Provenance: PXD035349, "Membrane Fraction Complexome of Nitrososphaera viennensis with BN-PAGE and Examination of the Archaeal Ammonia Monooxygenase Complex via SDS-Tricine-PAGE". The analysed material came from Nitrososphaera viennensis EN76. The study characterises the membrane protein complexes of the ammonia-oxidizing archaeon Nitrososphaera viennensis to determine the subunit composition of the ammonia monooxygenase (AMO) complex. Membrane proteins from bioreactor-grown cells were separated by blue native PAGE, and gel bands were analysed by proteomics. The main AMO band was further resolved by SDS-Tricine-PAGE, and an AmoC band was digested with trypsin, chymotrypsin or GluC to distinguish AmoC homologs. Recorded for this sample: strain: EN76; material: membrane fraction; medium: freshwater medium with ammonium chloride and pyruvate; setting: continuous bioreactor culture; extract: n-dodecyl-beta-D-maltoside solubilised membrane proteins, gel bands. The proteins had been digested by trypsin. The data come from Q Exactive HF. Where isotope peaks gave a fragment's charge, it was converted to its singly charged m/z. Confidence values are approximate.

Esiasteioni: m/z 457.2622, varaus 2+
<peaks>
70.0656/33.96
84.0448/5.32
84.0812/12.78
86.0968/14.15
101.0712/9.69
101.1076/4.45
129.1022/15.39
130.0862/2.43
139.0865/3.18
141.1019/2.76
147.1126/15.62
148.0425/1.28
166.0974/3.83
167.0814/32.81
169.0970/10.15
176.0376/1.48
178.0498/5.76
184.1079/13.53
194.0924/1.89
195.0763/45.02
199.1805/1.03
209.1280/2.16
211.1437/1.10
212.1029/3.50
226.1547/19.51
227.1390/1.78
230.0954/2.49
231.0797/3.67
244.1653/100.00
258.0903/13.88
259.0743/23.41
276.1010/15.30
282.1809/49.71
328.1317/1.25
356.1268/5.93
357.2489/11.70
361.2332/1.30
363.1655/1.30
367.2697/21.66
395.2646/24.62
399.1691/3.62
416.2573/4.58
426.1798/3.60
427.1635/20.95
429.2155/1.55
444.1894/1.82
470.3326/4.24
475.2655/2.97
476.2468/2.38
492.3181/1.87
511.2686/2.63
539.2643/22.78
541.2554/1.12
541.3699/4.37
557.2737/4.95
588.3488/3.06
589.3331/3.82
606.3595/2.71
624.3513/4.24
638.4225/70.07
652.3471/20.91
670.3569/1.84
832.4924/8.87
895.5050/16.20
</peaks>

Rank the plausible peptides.
QM(+15.99)PALIPK
Certainty: 99%

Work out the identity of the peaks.
70.0656: Imm-P | 84.0448: Imm-Q-17 | 84.0812: Imm-K-17 | 86.0968: Imm-L/I | 101.0712: a1 | 101.1076: Imm-K | 129.1022: y1-18 | 130.0862: y1-17 | 141.1019: int. PA-28 | 147.1126: y1 | 169.0970: int. PA | 211.1437: int. IP | 212.1029: b2-64 | 226.1547: y2-18 | 227.1390: y2-17 | 244.1653: y2 | 258.0903: b2-18 | 259.0743: b2-17 | 276.1010: b2 | 282.1809: int. PAL | 356.1268: b3-17 | 357.2489: y3 | 395.2646: int. PALI | 426.1798: b4-18 | 427.1635: b4-17 | 429.2155: int. M(+15.99)PAL | 444.1894: b4 | 470.3326: y4 | 492.3181: int. PALIP | 539.2643: b5-18 | 541.3699: y5 | 557.2737: b5 | 606.3595: b6-64 | 638.4225: y6 | 652.3471: b6-18 | 670.3569: b6

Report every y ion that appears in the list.
y1, y2, y3, y4, y5 and y6.

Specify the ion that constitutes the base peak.
m/z 244.1653 is due to y2, that is, the last 2 residues (PK), charge 1+.